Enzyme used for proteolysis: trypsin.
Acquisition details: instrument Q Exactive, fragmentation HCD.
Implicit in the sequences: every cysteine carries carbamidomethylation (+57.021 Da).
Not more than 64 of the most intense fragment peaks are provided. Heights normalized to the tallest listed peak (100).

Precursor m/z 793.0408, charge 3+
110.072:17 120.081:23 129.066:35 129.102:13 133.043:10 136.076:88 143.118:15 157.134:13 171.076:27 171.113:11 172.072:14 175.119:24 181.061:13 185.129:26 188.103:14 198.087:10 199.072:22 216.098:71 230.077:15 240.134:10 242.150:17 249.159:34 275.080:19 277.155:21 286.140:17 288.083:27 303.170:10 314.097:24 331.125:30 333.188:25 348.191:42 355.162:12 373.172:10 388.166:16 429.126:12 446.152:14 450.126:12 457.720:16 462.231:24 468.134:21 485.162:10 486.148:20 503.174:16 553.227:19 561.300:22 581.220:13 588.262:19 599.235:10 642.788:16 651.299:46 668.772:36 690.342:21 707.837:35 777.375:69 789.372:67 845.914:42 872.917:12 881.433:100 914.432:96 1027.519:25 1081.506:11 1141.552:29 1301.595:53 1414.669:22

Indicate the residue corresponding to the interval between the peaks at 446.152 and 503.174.
It works out to 57.022, which fits glycine (G) (residue mass 57.021).

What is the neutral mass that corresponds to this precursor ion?
2376.101 Da [(m/z − 1.00728) × 3].

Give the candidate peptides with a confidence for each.
TNDDGIALYICNLHSEVESAR - very strong, 99%

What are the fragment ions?
| m/z | ion |
|---|---|
| 175.12 | y1 |
| 333.19 | y3 |
| 462.23 | y4 |
| 561.30 | y5 |
| 690.34 | y6 |
| 777.38 | y7 |
| 914.43 | y8 |
| 457.72 | y8++ |
| 1027.52 | y9 |
| 1141.55 | y10 |
| 1301.60 | y11 |
| 651.30 | y11++ |
| 1414.67 | y12 |
| 707.84 | y12++ |
| 789.37 | y13++ |
| 845.91 | y14++ |
| 881.43 | y15++ |
| 1081.51 | y19++ |
| 216.10 | b2 |
| 331.13 | b3 |
| 446.15 | b4 |
| 503.17 | b5 |
| 642.79 | y11-NH3++ |
| 872.92 | y15-NH3++ |
| 198.09 | b2-H2O |
| 199.07 | b2-NH3 |
| 314.10 | b3-NH3 |
| 429.13 | b4-NH3 |
| 485.16 | b5-H2O |
| 486.15 | b5-NH3 |
| 599.24 | b6-NH3 |
| 188.10 | a2 |
| 143.12 | int(GI-CO) |
| 157.13 | int(IA-CO) |
| 171.11 | int(GI) |
| 185.13 | int(IA) |
| 230.08 | int(ND) |
| 242.15 | int(GIA) |
| 249.16 | int(LY-CO) |
| 275.08 | int(CN) |
| 277.16 | int(LY) |
| 286.14 | int(DGI) |
| 288.08 | int(DDG) |
| 348.19 | int(ALY) |
| 388.17 | int(ICN) |
| 110.07 | imm. H |
| 133.04 | imm. C(cam) |
| 136.08 | imm. Y |